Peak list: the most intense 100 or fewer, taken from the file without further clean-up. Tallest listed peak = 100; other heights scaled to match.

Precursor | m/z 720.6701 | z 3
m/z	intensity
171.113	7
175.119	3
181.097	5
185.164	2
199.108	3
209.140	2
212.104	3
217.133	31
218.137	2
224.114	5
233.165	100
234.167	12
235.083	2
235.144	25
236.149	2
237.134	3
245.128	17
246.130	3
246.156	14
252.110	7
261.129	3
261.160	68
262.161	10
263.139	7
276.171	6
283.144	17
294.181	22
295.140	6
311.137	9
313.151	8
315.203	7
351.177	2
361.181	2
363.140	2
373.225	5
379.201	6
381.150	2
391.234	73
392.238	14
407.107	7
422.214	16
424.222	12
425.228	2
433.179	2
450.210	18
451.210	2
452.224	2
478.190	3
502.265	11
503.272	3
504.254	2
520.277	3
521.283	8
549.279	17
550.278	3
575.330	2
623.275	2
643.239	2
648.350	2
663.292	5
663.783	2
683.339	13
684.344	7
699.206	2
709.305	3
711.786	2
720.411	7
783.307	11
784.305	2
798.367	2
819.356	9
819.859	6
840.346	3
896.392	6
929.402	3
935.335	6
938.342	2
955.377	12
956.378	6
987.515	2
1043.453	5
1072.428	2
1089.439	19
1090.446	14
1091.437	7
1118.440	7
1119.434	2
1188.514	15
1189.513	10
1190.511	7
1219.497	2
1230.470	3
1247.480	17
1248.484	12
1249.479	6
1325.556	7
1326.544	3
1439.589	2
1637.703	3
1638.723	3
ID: LFYVPTNHVC(cam)MDYEPFK [secure]
Monoisotopic mass: 2158.9856 Da; Mass error: +1.3 ppm; Backbone bonds with an ion: 13 of 16; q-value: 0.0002; Observed mass: 2158.988 Da
Peak identities: [(171.113, "int PT-28"), (181.097, "int PT-18"), (199.108, "int PT"), (209.140, "int HV-28"), (217.133, "int PF-28"), (218.137, "int PF-28 13C"), (224.114, "int NH-28"), (233.165, "a2"), (234.167, "a2 13C"), (235.144, "int YV-28"), (236.149, "int YV-28 13C"), (237.134, "int HV"), (245.128, "int PF"), (246.130, "int PF 13C"), (252.110, "int NH"), (261.160, "b2"), (262.161, "b2 13C"), (263.139, "int YV"), (276.171, "y2-18"), (283.144, "int FY-28"), (294.181, "y2"), (295.140, "int PTN-18"), (311.137, "int FY"), (313.151, "int PTN"), (351.177, "int NHV"), (373.225, "y3-18"), (391.234, "y3"), (392.238, "y3 13C"), (407.107, "int C(cam)MD"), (424.222, "b3"), (425.228, "b3 13C"), (450.210, "int PTNH"), (451.210, "int PTNH 13C"), (452.224, "int TNHV"), (502.265, "y4-18"), (503.272, "y4-18 13C"), (520.277, "y4"), (549.279, "int PTNHV"), (550.278, "int PTNHV 13C"), (663.292, "y10^2+"), (683.339, "y5"), (684.344, "y5 13C"), (709.305, "int PTNHVC(cam)"), (711.786, "y11-17^2+"), (798.367, "y6"), (819.356, "y13^2+"), (819.859, "y13^2+ 13C"), (929.402, "y7"), (1089.439, "y8"), (1090.446, "y8 13C"), (1188.514, "y9"), (1189.513, "y9 13C"), (1190.511, "y9 13C2"), (1325.556, "y10"), (1439.589, "y11"), (1637.703, "y13")]

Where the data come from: The sample originates from Hyphomicrobium sp. MC8b. Digestion of the proteins employed trypsin. Analysis was carried out on Q Exactive HF.